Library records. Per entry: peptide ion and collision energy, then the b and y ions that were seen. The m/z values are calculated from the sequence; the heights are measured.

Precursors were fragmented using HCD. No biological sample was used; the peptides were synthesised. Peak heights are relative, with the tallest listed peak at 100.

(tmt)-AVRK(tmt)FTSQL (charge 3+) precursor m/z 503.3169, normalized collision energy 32
132.1019  100% = y1
260.1605  25% = y2
278.6920  42% = b3²⁺
301.2073  33% = b1
347.1925  17% = y3
400.2757  33% = b2
457.3210  17% = b4²⁺
581.3790  17% = b6²⁺
604.3716  50% = y8²⁺
624.8951  75% = b7²⁺
688.9244  50% = b8²⁺

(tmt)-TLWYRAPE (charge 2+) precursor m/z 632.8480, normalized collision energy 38
245.1132  100% = y2
316.1503  15% = y3
331.2179  41% = b1
444.3019  46% = b2
472.2514  10% = y4
475.2765  85% = b5²⁺
510.7950  11% = b6²⁺
559.3214  11% = b7²⁺
630.3813  61% = b3
635.3148  11% = y5
793.4446  22% = b4
821.3940  22% = y6
934.4781  20% = y7

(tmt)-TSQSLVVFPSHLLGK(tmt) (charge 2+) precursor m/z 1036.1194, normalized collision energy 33
331.2179  14% = b1
376.2757  14% = y1
433.2972  40% = y2
546.3085  16% = b3
546.3813  32% = y3
633.3405  18% = b4
659.4653  18% = y4
746.4246  35% = b5
796.5242  10% = y5
845.4930  50% = b6
944.5614  72% = b7
980.6090  100% = y7
1091.6299  50% = b8
1127.6775  56% = y8
1226.7458  32% = y9
1325.8143  16% = y10
1438.8983  14% = y11
1525.9304  9% = y12